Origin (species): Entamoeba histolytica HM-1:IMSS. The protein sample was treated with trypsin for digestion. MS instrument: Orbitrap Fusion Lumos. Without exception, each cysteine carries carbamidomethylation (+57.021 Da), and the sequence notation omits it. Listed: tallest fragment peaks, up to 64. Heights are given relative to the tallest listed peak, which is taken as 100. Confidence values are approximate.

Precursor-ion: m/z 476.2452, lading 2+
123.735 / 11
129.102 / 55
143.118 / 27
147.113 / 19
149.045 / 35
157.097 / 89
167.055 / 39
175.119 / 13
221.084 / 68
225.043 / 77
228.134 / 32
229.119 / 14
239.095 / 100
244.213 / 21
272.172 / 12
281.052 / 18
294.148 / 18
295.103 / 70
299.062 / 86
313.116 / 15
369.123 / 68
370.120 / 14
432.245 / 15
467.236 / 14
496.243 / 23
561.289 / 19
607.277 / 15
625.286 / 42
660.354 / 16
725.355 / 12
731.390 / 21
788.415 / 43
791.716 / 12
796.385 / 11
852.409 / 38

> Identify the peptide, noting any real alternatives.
{"VGAVETTM(ox)K": "99%"}

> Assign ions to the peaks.
147.113 y1 | 294.148 y2 | 496.243 y4 | 625.286 y5 | 852.409 y8 | 157.097 b2 | 228.134 b3 | 432.245 y4-CH4SO | 561.289 y5-CH4SO | 607.277 y5-H2O | 660.354 y6-CH4SO | 731.390 y7-CH4SO | 788.415 y8-CH4SO | 129.102 a2 | 467.236 parent-H2O++

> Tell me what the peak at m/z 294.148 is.
m/z 294.148 represents y2, namely the last 2 residues (MK), charge 1+.